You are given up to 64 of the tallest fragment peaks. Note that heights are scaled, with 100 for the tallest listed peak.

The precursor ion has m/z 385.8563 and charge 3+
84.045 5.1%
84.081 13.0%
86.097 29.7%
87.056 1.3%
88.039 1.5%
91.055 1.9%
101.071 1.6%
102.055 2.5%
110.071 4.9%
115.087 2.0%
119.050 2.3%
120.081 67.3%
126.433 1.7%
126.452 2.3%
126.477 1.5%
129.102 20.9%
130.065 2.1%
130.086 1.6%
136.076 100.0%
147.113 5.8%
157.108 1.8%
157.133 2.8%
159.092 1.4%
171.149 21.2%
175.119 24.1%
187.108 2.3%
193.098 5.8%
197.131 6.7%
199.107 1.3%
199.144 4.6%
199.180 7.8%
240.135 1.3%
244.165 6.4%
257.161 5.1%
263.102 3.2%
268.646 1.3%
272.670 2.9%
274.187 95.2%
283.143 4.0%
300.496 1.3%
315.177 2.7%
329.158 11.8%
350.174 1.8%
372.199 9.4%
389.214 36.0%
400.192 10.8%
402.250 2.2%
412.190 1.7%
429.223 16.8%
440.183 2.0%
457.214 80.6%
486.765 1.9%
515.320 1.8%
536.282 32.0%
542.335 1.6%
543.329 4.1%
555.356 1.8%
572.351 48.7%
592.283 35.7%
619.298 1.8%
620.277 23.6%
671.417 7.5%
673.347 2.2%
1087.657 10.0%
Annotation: 175.12 y1 +R, 274.19 y2 +V, 389.21 y3 +D, 536.28 y4 +F, 268.65 y4^2+, 350.17 y5^2+ +Y, 329.16 b3 +RDG, 400.19 b4 +A, 457.21 b5 +G, 620.28 b6 +Y, 157.11 y1-H2O, 257.16 y2-NH3, 372.20 a4, 429.22 a5, 592.28 a6, 263.10 int FD, 88.04 Imm-D, 120.08 Imm-F, 136.08 Imm-Y
Candidate peptides:
* RDGAGYFDVR: secure, 99%
Modifications: none
Theoretical neutral mass: 1154.5469 Da
Mass error: +0.2 ppm
Bonds covered: 7 of 9
Measured neutral mass: 1154.547 Da
Specificity: one end was not made by the enzyme

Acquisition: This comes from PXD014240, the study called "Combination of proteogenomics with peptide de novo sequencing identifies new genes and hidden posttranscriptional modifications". Source species: Sordaria macrospora. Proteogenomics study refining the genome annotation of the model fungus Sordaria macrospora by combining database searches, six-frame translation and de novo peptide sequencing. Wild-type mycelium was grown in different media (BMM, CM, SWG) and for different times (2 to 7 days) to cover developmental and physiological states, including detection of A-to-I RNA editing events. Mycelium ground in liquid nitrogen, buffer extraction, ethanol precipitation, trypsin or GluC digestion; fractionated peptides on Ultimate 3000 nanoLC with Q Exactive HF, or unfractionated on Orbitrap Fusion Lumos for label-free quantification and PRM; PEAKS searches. Sample details: strain: R19027 (wild type); genotype: wild type; genome: PRJNA391581; material: mycelium; time: 7 days; medium: BMM liquid medium; method: trypsin digestion, pH 8. Enzymatic digestion was performed using trypsin.